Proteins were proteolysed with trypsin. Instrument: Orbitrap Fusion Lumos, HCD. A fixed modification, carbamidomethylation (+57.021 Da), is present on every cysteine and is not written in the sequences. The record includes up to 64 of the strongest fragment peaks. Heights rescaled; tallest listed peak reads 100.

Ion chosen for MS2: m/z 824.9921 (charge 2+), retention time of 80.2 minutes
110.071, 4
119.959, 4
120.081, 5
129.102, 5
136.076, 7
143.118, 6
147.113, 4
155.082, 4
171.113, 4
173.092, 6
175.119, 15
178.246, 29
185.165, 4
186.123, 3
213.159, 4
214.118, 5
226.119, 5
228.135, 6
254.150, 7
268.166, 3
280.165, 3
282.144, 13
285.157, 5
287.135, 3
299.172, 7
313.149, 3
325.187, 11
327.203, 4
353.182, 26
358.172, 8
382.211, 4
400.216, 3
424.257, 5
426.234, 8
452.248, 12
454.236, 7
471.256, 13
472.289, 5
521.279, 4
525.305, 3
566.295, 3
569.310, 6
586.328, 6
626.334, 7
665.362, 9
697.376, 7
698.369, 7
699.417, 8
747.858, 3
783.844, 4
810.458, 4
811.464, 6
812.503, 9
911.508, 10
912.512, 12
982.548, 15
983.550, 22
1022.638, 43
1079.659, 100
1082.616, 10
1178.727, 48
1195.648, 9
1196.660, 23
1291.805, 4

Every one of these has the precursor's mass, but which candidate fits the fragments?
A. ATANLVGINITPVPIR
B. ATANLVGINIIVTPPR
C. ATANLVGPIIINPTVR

Candidate C.

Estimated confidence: high
Annotation:
155.082  b2-18
173.092  b2
175.119  y1
185.165  int. LV-28
213.159  int. LV
226.119  b3-18
228.135  int. NL
254.150  int. VGP
268.166  int. GPI
287.135  int. TAN
299.172  int. ANL
313.149  int. NPT
325.187  int. INP
327.203  int. NLV
358.172  b4
426.234  int. INPT
454.236  b5-17
471.256  b5
472.289  y4
569.310  y5-17
586.328  y5
699.417  y6
812.503  y7
1022.638  y9
1079.659  y10
1178.727  y11
1291.805  y12